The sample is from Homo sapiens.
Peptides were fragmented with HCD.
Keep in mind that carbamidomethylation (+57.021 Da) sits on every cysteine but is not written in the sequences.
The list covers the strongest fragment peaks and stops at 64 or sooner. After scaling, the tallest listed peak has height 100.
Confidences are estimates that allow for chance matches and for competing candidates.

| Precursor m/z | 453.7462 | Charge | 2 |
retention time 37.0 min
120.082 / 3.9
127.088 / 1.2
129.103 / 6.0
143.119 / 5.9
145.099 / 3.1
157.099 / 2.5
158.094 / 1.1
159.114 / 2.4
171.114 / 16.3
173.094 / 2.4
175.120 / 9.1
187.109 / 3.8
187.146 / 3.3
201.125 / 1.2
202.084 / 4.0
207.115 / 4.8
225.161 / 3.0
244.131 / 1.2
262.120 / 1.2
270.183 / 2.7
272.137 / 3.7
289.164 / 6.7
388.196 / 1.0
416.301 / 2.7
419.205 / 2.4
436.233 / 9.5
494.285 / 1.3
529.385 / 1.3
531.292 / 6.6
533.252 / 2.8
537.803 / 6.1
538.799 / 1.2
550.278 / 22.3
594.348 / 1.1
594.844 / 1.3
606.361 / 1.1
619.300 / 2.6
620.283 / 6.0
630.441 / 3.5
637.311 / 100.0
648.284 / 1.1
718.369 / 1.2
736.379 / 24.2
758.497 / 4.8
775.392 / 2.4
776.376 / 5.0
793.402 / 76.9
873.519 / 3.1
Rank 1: IGVSNFNR
Assignment confidence: uncertain, 50%
Other contenders: LGVSNFNR, uncertain, 50%
Identified fragments (best match): y5+ at 637.31, y7+ at 793.40, y6+ at 736.38, y4+ at 550.28, b2+ at 171.11, y3+ at 436.23, y1+ at 175.12, y2+ at 289.16, internal-GV-CO at 129.10, y5-NH3+ at 620.28, a2+ at 143.12, y7-NH3+ at 776.38, internal-SN at 202.08, Imm-F at 120.08, internal-VS at 187.11, y2-NH3+ at 272.14, y4-NH3+ at 533.25, b3+ at 270.18, y5-H2O+ at 619.30, internal-GV at 157.10, y3-NH3+ at 419.21, y7-H2O+ at 775.39, internal-VS-CO at 159.11, internal-NF at 262.12, y6-H2O+ at 718.37, internal-GVS at 244.13, y1-NH3+ at 158.09, y7-H2O++ at 388.20